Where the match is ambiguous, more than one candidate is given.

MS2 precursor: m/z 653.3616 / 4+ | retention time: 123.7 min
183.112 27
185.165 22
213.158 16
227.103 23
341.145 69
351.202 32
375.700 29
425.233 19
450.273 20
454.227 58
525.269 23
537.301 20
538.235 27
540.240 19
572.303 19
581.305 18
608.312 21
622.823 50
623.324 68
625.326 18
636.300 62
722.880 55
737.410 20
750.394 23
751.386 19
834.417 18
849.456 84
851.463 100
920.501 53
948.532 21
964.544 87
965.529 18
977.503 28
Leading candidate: RDEHIVVAGPSTLSALLNSLSVGFK 0.99
Modified residues: none
Chemical formula: C116H192N32O36
Theoretical neutral mass: 2609.4177 Da
Explained intensity: 67%
Taxon: Streptococcus mutans
Measured neutral mass: 2609.417 Da
Peak labels:
  351.202 y3
  450.273 y4
  537.301 y5
  737.410 y7
  851.463 y8
  964.544 y9
  538.235 b4
  750.394 b6
  375.700 b6++
  849.456 b7
  425.233 b7++
  920.501 b8
  977.503 b9
  581.305 b11++
  572.303 b11-H2O++
  622.823 b12-H2O++
  623.324 b12-NH3++
  722.880 b14-H2O++
  185.165 internal IV-CO
  213.158 internal IV

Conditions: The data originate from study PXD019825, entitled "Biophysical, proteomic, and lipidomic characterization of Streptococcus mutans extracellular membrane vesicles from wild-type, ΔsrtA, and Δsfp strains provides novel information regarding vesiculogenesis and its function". Sample organism: Streptococcus mutans serotype C. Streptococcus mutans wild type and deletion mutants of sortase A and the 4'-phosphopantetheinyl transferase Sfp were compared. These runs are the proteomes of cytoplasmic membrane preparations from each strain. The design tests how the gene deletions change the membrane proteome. Sample details: material: cytoplasmic membrane; medium: Terleckyj defined medium; genotype: srtA deletion. The peptides come from proteins digested with trypsin. Acquisition was done on Q Exactive HF.